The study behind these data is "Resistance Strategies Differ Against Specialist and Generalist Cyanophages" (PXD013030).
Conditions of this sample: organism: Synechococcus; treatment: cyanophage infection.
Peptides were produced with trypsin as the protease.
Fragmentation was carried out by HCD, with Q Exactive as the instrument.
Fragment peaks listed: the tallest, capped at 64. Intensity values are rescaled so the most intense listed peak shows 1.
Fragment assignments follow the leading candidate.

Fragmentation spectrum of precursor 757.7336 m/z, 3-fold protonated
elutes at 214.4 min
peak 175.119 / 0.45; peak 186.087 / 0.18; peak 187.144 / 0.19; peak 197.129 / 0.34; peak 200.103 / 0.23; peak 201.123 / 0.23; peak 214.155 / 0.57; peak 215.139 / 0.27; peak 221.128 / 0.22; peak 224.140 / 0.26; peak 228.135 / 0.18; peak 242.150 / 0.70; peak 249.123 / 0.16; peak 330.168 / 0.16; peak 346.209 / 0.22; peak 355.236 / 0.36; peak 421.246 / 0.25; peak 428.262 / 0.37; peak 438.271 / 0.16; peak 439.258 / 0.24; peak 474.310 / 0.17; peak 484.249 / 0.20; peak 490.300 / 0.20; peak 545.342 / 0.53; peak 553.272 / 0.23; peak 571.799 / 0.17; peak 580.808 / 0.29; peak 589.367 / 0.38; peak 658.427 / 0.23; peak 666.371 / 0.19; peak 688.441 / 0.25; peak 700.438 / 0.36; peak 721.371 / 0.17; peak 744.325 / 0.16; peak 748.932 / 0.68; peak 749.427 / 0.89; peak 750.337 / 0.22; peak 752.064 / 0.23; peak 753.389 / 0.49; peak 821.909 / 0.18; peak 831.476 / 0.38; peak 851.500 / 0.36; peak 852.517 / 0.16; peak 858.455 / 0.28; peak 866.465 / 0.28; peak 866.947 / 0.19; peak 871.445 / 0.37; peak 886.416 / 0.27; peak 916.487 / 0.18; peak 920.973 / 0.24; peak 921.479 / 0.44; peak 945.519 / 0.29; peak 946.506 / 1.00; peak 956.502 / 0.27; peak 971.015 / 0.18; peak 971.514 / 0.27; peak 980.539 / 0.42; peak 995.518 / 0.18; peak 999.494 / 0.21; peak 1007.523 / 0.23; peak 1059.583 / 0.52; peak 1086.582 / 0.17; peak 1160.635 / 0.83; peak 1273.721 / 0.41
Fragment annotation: 175.119 (y(1)) | 490.300 (y(4)) | 589.367 (y(5)) | 688.441 (y(6)) | 851.500 (y(7)) | 980.539 (y(8)) | 945.519 (b(8)) | 580.808 (b(10)++) | 753.389 (y(13)-NH3++) | 571.799 (b(10)-H2O++) | 752.064 (parent-NH3+++)
Call: VLLH[Carbamidomethyl]NDPVNTMEYVVTTLR 0.20 or [Carbamidomethyl]-VLLHNDPVNTMEYVVTTLR 0.10
These differ only in where the modification sits.
Observed mass: 2270.179 Da